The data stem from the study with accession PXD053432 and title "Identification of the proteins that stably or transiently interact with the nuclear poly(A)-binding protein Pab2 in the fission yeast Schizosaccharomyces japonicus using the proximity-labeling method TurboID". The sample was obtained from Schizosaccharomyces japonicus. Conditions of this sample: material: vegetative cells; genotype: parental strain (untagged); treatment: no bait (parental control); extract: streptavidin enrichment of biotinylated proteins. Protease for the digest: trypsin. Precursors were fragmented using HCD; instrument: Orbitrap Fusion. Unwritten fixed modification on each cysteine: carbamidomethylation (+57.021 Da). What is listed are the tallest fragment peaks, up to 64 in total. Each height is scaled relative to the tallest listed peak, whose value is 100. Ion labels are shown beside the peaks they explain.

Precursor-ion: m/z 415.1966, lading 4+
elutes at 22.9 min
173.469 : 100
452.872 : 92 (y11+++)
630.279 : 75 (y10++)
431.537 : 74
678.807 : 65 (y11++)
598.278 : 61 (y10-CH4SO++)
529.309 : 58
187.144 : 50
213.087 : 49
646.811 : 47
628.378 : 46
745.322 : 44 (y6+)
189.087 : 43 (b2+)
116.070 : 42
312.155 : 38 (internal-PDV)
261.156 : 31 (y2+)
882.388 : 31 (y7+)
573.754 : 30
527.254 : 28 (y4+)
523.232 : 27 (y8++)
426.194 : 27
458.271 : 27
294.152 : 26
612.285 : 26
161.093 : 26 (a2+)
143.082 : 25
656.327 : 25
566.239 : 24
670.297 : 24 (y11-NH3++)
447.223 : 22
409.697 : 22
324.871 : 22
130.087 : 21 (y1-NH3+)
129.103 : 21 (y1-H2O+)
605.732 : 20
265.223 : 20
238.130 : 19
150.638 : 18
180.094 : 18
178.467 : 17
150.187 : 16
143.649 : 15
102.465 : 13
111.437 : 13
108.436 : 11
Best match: STLPDVYHAM[Oxidation]HENK (0.99)
Mods: oxidation on M10
Monoisotopic mass: 1656.7566 Da
Precursor mass error: +0.4 ppm
Intensity explained: 40%
Bonds covered: 8 of 13
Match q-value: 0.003
Source protein: alcohol dehydrogenase (SJAG_01414, B6K422)
Taxon: Schizosaccharomyces japonicus
Precursor neutral mass: 1656.757 Da
Stretches of unproven order: S1-T2, D5-V6, A9-M10, H11-E12, N13-K14